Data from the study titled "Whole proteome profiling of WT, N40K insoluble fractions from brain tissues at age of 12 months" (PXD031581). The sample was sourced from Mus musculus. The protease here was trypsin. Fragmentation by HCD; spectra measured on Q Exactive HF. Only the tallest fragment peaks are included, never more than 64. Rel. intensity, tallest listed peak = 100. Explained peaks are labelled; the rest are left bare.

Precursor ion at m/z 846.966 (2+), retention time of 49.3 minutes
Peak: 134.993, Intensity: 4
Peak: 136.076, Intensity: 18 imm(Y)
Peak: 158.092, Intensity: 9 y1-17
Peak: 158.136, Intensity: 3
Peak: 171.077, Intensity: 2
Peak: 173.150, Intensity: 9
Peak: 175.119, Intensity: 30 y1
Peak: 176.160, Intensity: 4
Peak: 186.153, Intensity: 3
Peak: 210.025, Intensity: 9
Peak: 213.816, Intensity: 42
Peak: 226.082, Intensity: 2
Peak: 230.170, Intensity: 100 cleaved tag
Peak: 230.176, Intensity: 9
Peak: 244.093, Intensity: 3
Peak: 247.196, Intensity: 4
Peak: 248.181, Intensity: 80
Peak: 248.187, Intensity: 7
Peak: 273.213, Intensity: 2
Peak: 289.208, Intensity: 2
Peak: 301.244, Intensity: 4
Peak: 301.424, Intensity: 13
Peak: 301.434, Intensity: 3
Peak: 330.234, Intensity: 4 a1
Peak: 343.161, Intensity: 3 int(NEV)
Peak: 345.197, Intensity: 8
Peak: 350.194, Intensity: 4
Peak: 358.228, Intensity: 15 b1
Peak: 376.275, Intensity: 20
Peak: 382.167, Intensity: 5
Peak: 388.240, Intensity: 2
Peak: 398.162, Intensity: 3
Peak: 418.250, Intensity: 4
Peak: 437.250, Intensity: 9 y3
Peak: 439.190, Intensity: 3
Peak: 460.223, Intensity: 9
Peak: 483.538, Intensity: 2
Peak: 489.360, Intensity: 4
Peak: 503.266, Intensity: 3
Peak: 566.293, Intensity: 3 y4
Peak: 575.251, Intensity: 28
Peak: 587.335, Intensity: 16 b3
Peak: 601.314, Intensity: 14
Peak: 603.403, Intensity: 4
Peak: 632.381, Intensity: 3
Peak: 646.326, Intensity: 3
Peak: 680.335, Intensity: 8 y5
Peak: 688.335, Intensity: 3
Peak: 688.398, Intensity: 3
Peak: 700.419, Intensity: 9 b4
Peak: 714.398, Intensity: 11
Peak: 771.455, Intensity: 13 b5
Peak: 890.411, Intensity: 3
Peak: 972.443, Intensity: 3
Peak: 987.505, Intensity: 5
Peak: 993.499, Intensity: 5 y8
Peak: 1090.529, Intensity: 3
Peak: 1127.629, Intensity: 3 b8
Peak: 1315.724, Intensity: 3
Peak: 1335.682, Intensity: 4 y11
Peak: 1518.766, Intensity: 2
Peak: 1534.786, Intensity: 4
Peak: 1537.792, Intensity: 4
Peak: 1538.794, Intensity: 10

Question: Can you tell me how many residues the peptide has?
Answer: It has 12 residues.

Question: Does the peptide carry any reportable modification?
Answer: Yes, it has a TMT 6/10/11-plex tag on the N-terminus.

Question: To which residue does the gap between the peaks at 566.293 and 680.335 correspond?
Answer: The spacing comes out at 114.042. That corresponds to asparagine (N), residue mass 114.043.

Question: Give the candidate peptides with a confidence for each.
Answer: (tmt)-QTQIALENEVYR (90%)

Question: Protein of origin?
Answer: Centriole and centriolar satellite protein OFD1 (Ofd1, Q80Z25), residues 548 to 559.

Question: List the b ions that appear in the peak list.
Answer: b1, b3, b4, b5 and b8.

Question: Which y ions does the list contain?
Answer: y1, y3, y4, y5, y8 and y11.

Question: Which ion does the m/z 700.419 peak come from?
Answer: That's b4 at m/z 700.419, in other words the first 4 residues (QTQI), charge 1+.